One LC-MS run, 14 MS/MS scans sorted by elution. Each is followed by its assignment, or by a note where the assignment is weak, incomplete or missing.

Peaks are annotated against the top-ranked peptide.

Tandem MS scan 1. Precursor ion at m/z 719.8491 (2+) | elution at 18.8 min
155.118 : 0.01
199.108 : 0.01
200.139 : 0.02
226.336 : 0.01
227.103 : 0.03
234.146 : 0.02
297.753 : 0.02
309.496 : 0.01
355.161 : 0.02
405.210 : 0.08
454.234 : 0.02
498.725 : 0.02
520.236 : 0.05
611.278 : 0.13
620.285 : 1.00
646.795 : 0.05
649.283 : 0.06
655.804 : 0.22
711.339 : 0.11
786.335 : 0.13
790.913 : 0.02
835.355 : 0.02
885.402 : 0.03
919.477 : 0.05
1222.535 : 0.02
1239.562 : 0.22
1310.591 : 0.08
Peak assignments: 234.146 y2 +SK; 405.210 y4 +GN; 520.236 y5 +N(deam); 649.283 y6 +E; 786.335 y7 +H; 885.402 y8 +V; 1239.562 y11 +PEQ; 620.285 y11 2+; 1310.591 y12 +A; 655.804 y12 2+; 200.139 b2 +KA; 646.795 b12 2+; 498.725 y9-NH3 2+; 1222.535 y11-NH3; 611.278 y11-H2O 2+; 711.339 parent-NH3 2+; 199.108 int. PE-CO; 227.103 int. PE; 355.161 int. PEQ; 454.234 int. PEQV
Ranking: {"KAPEQVHEN(deam)GNSK": 0.99}
Mods: deamidation on N9
Bonds covered: 9 of 12

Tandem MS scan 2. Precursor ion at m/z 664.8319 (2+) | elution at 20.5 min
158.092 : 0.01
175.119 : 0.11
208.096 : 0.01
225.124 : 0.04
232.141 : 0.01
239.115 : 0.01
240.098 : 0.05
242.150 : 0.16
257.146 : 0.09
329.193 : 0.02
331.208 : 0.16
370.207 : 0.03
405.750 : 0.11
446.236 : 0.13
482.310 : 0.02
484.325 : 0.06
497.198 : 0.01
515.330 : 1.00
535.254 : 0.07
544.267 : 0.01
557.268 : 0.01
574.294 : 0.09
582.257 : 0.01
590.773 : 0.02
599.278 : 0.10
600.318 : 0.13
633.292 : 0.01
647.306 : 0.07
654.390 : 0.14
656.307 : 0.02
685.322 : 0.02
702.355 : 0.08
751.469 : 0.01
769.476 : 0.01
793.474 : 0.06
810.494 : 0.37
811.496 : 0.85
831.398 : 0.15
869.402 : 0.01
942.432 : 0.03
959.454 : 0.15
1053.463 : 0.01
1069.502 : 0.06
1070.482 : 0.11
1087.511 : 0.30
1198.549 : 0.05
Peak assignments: 175.119 y1 +R; 331.208 y3 +GV; 446.236 y4 +N(deam); 574.294 y5 +Q; 702.355 y6 +Q; 831.398 y7 +E; 959.454 y8 +Q; 1087.511 y9 +Q; 242.150 b2 +LQ; 370.207 b3 +Q; 158.092 y1-NH3; 557.268 y5-NH3; 685.322 y6-NH3; 942.432 y8-NH3; 1069.502 y9-H2O; 1070.482 y9-NH3; 535.254 y9-H2O 2+; 1198.549 y10-NH3; 599.278 y10-H2O 2+; 225.124 b2-NH3
Ranking: {"LQQQEQQN(deam)GVR": 0.99}
Mods: deamidation on N8
Bonds covered: 8 of 10

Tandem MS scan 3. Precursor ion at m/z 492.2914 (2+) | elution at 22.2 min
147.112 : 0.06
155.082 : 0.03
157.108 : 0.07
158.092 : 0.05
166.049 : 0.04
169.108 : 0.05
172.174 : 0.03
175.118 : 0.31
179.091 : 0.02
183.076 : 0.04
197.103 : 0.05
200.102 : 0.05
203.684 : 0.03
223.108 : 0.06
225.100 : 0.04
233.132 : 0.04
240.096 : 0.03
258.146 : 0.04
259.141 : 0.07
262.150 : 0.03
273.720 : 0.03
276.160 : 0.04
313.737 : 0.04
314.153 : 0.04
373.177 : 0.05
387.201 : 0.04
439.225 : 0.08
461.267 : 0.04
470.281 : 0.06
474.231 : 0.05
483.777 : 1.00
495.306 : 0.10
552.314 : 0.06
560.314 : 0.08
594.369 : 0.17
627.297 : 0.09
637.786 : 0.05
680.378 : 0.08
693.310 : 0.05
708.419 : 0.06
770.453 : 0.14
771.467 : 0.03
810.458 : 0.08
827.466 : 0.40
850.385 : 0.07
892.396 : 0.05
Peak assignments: 175.118 y1 +R; 560.314 y5; 770.453 y7 +PL; 827.466 y8 +G; 495.306 b5; 594.369 b6 +V; 708.419 b7 +N; 157.108 y1-H2O; 158.092 y1-NH3; 259.141 y2-NH3; 373.177 y3-NH3; 810.458 y8-NH3; 197.103 b2-NH3; 483.777 parent-NH3 2+; 155.082 int. GP
Ranking: {"RGPLAVNTR": 0.99}
Mods: none
Bonds covered: 7 of 8

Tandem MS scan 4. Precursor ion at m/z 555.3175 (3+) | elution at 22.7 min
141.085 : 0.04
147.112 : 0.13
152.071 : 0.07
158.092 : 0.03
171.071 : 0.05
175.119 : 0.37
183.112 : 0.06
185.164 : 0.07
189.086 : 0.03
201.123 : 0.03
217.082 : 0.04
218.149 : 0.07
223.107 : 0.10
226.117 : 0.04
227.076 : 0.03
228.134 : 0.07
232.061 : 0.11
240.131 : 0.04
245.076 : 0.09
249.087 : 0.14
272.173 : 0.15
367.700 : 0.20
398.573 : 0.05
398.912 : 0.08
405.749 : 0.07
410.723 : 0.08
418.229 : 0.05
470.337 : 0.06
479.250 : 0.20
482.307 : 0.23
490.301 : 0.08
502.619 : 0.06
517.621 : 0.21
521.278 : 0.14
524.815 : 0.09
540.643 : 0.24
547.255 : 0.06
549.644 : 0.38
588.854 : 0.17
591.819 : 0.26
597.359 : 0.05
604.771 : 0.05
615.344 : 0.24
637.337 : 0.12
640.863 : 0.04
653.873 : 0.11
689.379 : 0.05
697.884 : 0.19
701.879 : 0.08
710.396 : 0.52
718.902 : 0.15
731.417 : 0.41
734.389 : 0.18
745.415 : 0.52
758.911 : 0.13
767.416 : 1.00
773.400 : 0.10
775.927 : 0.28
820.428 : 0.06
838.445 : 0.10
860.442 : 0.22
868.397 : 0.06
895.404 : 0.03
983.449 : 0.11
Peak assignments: 175.119 y1 +R; 482.307 y4 +PPL; 405.749 y7 2+ +TAR; 597.359 y10 2+ +QVR; 718.902 y12 2+ +NE; 775.927 y13 2+ +N; 517.621 y13 3+; 228.134 b2 +IN; 591.819 b10 2+; 745.415 b13 2+ +PPL; 158.092 y1-NH3; 524.815 y9-NH3 2+; 588.854 y10-NH3 2+; 710.396 y12-NH3 2+; 767.416 y13-NH3 2+; 549.644 parent-NH3 3+
Ranking: {"INNEQVRTARPPLR": 0.80}

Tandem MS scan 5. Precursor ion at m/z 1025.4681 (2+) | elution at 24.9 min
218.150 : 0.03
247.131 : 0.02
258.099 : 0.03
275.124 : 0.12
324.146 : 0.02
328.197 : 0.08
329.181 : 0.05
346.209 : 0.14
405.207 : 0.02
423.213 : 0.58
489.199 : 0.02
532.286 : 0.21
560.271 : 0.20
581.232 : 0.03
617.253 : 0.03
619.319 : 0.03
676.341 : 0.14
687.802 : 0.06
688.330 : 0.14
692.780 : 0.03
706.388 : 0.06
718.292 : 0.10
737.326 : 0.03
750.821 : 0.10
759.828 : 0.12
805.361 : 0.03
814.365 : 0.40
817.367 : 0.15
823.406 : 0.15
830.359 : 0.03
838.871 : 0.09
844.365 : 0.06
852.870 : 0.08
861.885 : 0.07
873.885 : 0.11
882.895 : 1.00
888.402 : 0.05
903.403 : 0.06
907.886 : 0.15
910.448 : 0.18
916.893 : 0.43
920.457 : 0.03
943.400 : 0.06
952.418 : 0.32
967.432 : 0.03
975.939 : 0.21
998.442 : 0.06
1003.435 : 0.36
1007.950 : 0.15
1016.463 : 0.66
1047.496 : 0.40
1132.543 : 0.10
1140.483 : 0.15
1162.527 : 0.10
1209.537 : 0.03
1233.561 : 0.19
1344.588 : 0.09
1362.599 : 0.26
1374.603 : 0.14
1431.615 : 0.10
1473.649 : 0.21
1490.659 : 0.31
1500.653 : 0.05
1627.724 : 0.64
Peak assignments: 218.150 y2 +AK; 346.209 y3 +Q; 532.286 y4 +W; 619.319 y5 +S; 676.341 y6 +G; 823.406 y7 +F; 910.448 y8 +S; 1047.496 y9 +H; 1162.527 y10 +D; 1233.561 y11 +A; 1362.599 y12 +E; 1490.659 y13 +Q; 1627.724 y14 +H; 814.365 y14 2+; 882.895 y15 2+ +H; 975.939 y16 2+ +W; 423.213 b3 +VWH; 560.271 b4 +H; 688.330 b5 +Q; 817.367 b6 +E; 888.402 b7 +A; 1003.435 b8 +D; 1140.483 b9 +H; 1374.603 b11 +SF; 687.802 b11 2+; 1431.615 b12 +G; 759.828 b13 2+ +S; 852.870 b14 2+ +W; 916.893 b15 2+ +Q; 952.418 b16 2+ +A; 328.197 y3-H2O; 329.181 y3-NH3; 1344.588 y12-H2O; 1473.649 y13-NH3; 737.326 y13-NH3 2+; 805.361 y14-H2O 2+; 873.885 y15-H2O 2+; 405.207 b3-H2O; 1500.653 b13-H2O; 750.821 b13-H2O 2+; 907.886 b15-H2O 2+; 943.400 b16-H2O 2+; 1016.463 parent-H2O 2+; 247.131 int. HH-CO; 275.124 int. HH; 324.146 int. WH
Ranking: {"VWHHQEADHSFGSWQAK": 0.99}
Mods: none
Bonds covered: 16 of 16

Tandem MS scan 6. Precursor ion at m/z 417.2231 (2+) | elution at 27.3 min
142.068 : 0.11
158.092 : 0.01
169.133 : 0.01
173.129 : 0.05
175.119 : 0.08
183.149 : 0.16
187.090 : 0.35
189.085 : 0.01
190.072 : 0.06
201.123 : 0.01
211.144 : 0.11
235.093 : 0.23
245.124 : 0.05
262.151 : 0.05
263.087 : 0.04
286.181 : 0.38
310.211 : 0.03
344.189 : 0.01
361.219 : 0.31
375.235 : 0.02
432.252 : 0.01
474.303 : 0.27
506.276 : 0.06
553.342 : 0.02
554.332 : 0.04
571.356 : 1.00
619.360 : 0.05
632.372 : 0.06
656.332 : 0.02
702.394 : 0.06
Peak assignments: 175.119 y1 +R; 262.151 y2 +S; 361.219 y3 +V; 474.303 y4 +L; 571.356 y5 +P; 286.181 y5 2+; 702.394 y6 +M; 263.087 b2 +MM; 158.092 y1-NH3; 245.124 y2-NH3; 344.189 y3-NH3; 553.342 y5-H2O; 554.332 y5-NH3; 235.093 a2; 183.149 int. PL-CO; 211.144 int. PL; 310.211 int. PLV
Ranking: {"MMPLVSR": 0.99}
Mods: none
Bonds covered: 6 of 6

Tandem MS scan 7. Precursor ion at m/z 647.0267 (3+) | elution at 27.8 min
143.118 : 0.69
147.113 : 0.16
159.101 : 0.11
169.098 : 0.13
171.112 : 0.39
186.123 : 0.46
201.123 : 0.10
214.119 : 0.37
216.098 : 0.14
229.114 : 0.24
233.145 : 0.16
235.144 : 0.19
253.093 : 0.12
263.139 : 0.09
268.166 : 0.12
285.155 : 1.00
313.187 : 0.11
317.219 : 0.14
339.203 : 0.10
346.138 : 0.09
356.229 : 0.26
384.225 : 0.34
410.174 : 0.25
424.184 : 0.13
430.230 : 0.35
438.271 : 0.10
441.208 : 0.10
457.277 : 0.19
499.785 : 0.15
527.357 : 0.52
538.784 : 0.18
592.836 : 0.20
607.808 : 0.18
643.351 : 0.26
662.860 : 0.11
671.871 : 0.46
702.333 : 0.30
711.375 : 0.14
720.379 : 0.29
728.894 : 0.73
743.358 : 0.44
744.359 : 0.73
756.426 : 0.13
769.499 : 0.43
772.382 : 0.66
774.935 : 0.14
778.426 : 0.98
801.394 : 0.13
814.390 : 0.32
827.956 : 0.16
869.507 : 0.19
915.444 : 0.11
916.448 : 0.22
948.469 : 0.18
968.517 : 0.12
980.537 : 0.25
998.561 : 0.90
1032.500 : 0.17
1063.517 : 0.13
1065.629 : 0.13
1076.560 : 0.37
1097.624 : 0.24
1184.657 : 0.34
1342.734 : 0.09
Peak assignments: 147.113 y1 +K; 317.219 y3 +GI; 527.357 y5 +PL; 769.499 y8 +GGK; 998.561 y10 +NN(deam); 499.785 y10 2+; 1097.624 y11 +V; 1184.657 y12 +S; 592.836 y12 2+; 643.351 y13 2+ +T; 1342.734 y14 +G; 671.871 y14 2+; 728.894 y15 2+ +N; 778.426 y16 2+ +V; 827.956 y17 2+ +V; 171.112 b2 +GI; 285.155 b3 +N; 384.225 b4 +V; 662.860 y14-H2O 2+; 720.379 y15-NH3 2+; 143.118 a2; 356.229 a4; 186.123 int. GK; 214.119 int. NV; 268.166 int. PLG; 313.187 int. NVV
Ranking: {"GINVVNGTSVNN(deam)GGKPLGIK": 0.90, "GINVVNGTSVN(deam)NGGKPLGIK": 0.10}
The doubt is over which residue is modified.
Mods: deamidation on N12
Bonds covered: 13 of 19

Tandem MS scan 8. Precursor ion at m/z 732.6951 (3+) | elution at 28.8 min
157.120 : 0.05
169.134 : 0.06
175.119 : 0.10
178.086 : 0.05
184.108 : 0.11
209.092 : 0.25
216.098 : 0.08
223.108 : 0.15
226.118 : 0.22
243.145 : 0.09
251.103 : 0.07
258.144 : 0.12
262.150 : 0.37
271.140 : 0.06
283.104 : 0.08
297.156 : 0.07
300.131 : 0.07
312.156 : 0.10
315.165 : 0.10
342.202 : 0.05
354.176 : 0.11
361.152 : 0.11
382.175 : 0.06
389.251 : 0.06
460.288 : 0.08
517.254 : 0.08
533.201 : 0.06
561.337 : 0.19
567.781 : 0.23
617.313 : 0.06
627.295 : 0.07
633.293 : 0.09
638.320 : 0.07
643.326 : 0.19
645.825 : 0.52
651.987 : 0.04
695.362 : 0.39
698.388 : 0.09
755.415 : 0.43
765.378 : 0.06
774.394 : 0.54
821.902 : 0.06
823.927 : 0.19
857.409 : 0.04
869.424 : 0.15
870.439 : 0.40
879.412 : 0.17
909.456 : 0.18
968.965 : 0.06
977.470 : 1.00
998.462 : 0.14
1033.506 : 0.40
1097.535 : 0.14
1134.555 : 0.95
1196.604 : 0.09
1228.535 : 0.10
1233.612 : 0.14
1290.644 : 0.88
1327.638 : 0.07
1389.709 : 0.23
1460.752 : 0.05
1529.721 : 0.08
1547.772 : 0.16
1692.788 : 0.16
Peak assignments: 175.119 y1 +R; 262.150 y2 +S; 633.293 y5 +QQN(deam); 998.462 y8 +EHV; 1097.535 y9 +V; 1196.604 y10 +V; 1529.721 y13 +SDM; 821.902 y14 2+ +L; 879.412 y15 2+ +D; 977.470 y17 2+ +PV; 651.987 y17 3+; 243.145 b2 +NK; 869.424 b8; 1327.638 b12; 968.965 y17-NH3 2+; 226.118 b2-NH3; 312.156 int. PVD; 627.295 int. PVDLSD
Ranking: {"NKPVDLSDMVVEHVQQN(deam)SR": 0.95}
Mods: deamidation on N17
Bonds covered: 12 of 18

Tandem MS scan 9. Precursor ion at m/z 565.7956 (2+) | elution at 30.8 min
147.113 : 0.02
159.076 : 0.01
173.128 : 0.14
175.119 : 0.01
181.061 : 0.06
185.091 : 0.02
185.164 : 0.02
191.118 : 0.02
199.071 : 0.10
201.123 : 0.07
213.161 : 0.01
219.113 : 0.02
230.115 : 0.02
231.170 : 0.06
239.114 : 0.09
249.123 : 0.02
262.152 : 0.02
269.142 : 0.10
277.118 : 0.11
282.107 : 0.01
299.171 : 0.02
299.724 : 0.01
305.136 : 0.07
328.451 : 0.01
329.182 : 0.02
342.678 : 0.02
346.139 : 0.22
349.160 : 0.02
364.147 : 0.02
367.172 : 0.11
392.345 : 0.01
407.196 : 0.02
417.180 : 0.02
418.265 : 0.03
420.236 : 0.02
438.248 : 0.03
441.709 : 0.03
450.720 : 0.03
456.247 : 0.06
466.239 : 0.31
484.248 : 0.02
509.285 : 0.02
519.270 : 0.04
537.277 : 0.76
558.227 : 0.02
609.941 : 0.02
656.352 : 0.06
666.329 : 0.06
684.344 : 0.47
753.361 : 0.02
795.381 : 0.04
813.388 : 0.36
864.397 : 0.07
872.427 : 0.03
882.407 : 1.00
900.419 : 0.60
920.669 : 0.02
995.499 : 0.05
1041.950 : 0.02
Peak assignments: 231.170 y2 +IV; 239.114 b2 +HT; 367.172 b3 +Q; 466.239 b4 +V; 537.277 b5 +A; 269.142 b5 2+; 684.344 b6 +F; 342.678 b6 2+; 813.388 b7 +E; 407.196 b7 2+; 900.419 b8 +S; 213.161 y2-H2O; 349.160 b3-H2O; 519.270 b5-H2O; 666.329 b6-H2O; 795.381 b7-H2O; 882.407 b8-H2O; 441.709 b8-H2O 2+; 995.499 b9-H2O; 438.248 a4; 509.285 a5; 656.352 a6; 872.427 a8; 173.128 int. SI-CO; 191.118 int. AF-CO; 201.123 int. SI; 219.113 int. AF; 230.115 int. TQ; 249.123 int. FE-CO; 277.118 int. FE; 299.171 int. QVA; 329.182 int. TQV; 346.139 int. FES-H2O; 364.147 int. FES
Ranking: {"HTQVAFESIV": 0.99}
Mods: none
Bonds covered: 7 of 9

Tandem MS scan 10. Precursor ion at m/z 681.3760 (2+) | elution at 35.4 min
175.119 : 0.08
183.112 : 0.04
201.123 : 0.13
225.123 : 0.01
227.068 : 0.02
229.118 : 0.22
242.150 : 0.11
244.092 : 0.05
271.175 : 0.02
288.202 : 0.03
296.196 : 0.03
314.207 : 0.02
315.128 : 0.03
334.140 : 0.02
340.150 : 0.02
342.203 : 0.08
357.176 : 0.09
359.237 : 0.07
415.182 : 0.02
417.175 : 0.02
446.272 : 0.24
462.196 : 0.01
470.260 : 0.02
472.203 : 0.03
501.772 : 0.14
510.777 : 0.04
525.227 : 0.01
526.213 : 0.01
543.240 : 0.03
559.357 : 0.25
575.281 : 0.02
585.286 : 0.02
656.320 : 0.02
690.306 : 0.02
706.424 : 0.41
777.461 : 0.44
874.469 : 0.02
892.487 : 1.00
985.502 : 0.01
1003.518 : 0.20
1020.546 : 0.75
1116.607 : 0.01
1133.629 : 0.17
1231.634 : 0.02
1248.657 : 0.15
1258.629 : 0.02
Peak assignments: 175.119 y1 +R; 777.461 y6; 892.487 y7 +D; 1020.546 y9 +AG; 510.777 y9 2+; 1133.629 y10 +L; 229.118 b2 +EV; 342.203 b3 +L; 470.260 b5 +AG; 585.286 b6 +D; 874.469 y7-H2O; 1003.518 y9-NH3; 501.772 y9-H2O 2+; 1116.607 y10-NH3; 201.123 a2; 314.207 a3; 242.150 int. LAG; 244.092 int. AGD; 357.176 int. LAGD
Ranking: {"EVLAGDVKIFDR": 0.70}

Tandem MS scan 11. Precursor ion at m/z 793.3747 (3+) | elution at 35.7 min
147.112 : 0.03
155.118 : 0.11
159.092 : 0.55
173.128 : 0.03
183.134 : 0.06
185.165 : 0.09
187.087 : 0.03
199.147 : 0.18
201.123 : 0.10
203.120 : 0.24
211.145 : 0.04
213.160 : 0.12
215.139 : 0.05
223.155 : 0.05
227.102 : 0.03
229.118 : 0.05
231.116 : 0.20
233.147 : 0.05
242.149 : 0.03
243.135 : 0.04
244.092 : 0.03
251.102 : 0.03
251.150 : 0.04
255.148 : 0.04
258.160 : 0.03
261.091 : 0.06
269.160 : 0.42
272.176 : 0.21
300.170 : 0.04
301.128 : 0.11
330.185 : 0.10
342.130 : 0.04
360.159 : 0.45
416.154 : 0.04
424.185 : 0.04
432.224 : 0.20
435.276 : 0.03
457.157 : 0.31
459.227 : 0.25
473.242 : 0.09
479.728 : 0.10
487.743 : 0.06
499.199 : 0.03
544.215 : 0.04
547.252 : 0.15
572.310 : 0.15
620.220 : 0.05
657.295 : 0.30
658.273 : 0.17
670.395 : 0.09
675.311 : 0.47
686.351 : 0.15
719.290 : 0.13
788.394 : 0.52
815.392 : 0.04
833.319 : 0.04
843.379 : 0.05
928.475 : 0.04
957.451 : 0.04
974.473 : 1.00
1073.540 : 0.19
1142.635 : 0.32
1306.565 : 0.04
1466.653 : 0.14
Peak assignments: 269.160 y2 +HL; 432.224 y3 +Y; 547.252 y4 +D; 675.311 y5 +Q; 788.394 y6 +I; 974.473 y7 +W; 487.743 y7 2+; 1073.540 y8 +V; 1466.653 y11 +DDY; 231.116 b2 +VM; 360.159 b3 +E; 459.227 b4 +V; 572.310 b5 +I; 686.351 b6 +N; 251.150 y2-H2O; 657.295 y5-H2O; 957.451 y7-NH3; 203.120 a2; 185.165 int. VI-CO; 201.123 int. EV-CO; 213.160 int. VI; 227.102 int. PE; 229.118 int. EV; 242.149 int. IQ; 244.092 int. QD; 261.091 int. ME; 272.176 int. WI-CO; 300.170 int. WI; 301.128 int. YH; 342.130 int. PED; 416.154 int. DYH; 457.157 int. PEDD; 473.242 int. MEVI; 544.215 int. QDYH; 620.220 int. PEDDY; 719.290 int. PEDDYV; 159.092 immonium W
Ranking: {"VMEVINPEDDYVWIQDYHL": 0.99}
Mods: none
Bonds covered: 13 of 18

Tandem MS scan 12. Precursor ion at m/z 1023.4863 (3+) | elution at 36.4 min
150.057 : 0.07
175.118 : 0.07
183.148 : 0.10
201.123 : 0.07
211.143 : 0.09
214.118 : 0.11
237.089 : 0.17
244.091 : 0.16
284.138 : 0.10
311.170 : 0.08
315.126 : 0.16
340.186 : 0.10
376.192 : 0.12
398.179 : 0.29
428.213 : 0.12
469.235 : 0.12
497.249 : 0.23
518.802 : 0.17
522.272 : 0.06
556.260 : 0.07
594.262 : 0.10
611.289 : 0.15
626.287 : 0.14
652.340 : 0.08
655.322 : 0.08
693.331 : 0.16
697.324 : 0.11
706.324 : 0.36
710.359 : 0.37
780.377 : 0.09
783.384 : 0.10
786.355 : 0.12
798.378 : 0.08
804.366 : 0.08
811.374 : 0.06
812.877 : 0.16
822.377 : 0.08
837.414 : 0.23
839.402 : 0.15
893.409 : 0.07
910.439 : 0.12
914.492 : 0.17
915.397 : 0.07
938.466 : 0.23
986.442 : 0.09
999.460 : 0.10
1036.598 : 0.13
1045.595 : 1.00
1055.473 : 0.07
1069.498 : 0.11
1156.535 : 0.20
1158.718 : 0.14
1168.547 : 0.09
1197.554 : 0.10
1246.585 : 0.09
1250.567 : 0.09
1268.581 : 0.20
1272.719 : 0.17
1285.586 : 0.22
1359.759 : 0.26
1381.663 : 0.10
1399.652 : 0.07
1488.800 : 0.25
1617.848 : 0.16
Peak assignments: 175.118 y1 +R; 1069.498 b9; 1197.554 b10 +Q; 893.409 b16 2+
Ranking: {"KKNGFEYSDQVSSDLSGQEVFVDMMAR as its M+1 isotope": 0.25, "GFGFITFDEKKAMDEAIAAM(ox)NGMDLDGR as its M+2 isotope": 0.10}
The fragments do not clearly separate these candidates.

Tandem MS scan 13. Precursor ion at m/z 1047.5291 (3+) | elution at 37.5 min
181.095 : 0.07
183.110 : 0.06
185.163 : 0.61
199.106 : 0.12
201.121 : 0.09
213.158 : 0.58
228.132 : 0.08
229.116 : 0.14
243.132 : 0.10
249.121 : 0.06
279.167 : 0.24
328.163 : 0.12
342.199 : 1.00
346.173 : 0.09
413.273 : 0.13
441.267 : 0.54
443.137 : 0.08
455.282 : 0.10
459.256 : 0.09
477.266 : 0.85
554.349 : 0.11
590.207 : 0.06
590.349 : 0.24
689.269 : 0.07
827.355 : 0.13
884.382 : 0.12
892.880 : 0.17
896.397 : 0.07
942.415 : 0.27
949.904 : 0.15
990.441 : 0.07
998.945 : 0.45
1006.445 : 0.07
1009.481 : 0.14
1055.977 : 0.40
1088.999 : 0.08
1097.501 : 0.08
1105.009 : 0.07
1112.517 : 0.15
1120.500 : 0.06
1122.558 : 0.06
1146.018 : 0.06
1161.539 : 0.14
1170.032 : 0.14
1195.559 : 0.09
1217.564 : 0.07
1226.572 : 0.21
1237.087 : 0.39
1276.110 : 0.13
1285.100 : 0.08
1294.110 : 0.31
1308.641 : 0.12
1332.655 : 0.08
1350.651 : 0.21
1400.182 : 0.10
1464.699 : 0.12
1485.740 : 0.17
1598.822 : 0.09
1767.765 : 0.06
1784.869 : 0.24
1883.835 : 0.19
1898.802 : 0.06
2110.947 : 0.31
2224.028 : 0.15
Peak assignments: 279.167 y2 +FL; 477.266 y4 +PT; 590.349 y5 +L; 1485.740 y12; 1598.822 y13 +I; 1237.087 y20 2+; 1294.110 y21 2+ +N; 1350.651 y22 2+ +I; 1400.182 y23 2+ +V; 1464.699 y24 2+ +E; 213.158 b2 +VI; 342.199 b3 +E; 441.267 b4 +V; 554.349 b5 +I; 1226.572 b20 2+; 1276.110 b21 2+ +V; 1332.655 b22 2+ +L; 459.256 y4-H2O; 1285.100 y21-H2O 2+; 1217.564 b20-H2O 2+; 185.163 a2; 413.273 a4; 181.095 int. PT-H2O; 199.106 int. PT; 201.121 int. EV-CO; 228.132 int. IN; 229.116 int. EV; 243.132 int. IE; 249.121 int. TF; 328.163 int. PTF-H2O; 346.173 int. PTF; 443.137 int. PDDD; 455.282 int. IEVI; 590.207 int. PDDDF; 689.269 int. PDDDFV
Ranking: {"VIEVINPDDDFVWIHDYHLMVLPTFL": 0.90}
Mods: none
Bonds covered: 11 of 25

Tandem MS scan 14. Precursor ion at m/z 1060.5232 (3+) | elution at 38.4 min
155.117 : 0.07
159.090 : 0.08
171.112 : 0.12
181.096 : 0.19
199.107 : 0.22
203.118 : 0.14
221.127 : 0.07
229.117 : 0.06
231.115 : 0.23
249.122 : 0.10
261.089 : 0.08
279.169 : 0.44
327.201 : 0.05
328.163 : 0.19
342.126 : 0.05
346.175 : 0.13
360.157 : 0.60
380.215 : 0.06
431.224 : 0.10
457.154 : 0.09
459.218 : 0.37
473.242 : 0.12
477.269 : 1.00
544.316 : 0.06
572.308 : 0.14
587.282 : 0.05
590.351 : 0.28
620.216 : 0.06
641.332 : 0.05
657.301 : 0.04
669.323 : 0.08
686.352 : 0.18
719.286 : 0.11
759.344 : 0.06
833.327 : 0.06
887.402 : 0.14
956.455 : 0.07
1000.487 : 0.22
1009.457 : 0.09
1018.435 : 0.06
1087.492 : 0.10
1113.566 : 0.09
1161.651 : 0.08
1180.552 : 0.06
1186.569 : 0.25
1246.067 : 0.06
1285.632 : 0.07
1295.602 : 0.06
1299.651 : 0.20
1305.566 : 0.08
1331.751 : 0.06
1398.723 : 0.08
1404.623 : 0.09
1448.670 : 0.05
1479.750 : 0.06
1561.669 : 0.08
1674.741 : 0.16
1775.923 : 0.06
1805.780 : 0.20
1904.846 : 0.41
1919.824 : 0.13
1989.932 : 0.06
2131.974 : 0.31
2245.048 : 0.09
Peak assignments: 279.169 y2 +FL; 380.215 y3 +T; 477.269 y4 +P; 590.351 y5 +L; 1775.923 y14; 231.115 b2 +VM; 360.157 b3 +E; 459.218 b4 +V; 572.308 b5 +I; 686.352 b6 +N; 1305.566 b11; 1404.623 b12 +V; 1180.552 b19 2+; 1246.067 b20 2+ +M; 1295.602 b21 2+ +V; 669.323 b6-NH3; 1009.457 b9-H2O; 203.118 a2; 544.316 a5; 171.112 int. PT-CO; 181.096 int. PT-H2O; 199.107 int. PT; 221.127 int. TF-CO; 229.117 int. EV; 249.122 int. TF; 261.089 int. ME; 327.201 int. VIN; 328.163 int. PTF-H2O; 342.126 int. PED; 346.175 int. PTF; 457.154 int. PEDD; 473.242 int. MEVI; 620.216 int. PEDDY; 719.286 int. PEDDYV; 159.090 immonium W
Ranking: {"VMEVINPEDDYVWIQDYHLMVLPTFL": 0.99}
Mods: none
Bonds covered: 13 of 25

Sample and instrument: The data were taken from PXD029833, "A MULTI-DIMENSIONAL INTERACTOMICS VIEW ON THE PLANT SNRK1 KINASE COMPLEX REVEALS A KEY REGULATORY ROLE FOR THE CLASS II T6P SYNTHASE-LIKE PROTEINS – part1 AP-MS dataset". Source species: Arabidopsis thaliana. GSrhino tag affinity purification on IgG magnetic beads from total protein extracts (some with DSP cross-linking or digitonin, or TAP), on-bead or in-solution Trypsin/Lys-C digestion, label-free LC-MS/MS on LTQ Orbitrap Velos or Q Exactive. enzyme=trypsin.